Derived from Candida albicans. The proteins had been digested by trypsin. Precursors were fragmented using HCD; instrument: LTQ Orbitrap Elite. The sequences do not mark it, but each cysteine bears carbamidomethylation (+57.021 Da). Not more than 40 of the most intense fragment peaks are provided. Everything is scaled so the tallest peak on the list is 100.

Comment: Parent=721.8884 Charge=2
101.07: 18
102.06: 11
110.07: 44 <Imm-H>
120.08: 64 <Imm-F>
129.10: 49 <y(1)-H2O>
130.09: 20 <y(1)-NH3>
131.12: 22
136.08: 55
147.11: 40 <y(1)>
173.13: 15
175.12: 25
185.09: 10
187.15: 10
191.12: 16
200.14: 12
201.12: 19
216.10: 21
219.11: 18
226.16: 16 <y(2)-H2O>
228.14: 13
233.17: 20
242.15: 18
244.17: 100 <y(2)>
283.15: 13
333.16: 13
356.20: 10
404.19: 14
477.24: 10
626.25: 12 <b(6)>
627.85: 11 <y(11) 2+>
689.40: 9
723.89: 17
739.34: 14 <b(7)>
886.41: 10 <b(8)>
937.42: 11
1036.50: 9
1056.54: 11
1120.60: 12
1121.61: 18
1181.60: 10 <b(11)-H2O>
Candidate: TSHDNAIFLSLPK
Confidence in the match: 99%
Modifications: none
Elemental formula: C65H103N17O20
Monoisotopic mass: 1441.7565 Da
Matched intensity: 46%
Backbone bonds with an ion: 6 of 12
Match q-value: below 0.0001
Source protein: Ecm29p (ECM29, A0A1D8PKU7)
Residues: 607-619
Protein's organism: Candida albicans
Order not shown by the fragments: T1-S2, H3-A6, L9-L11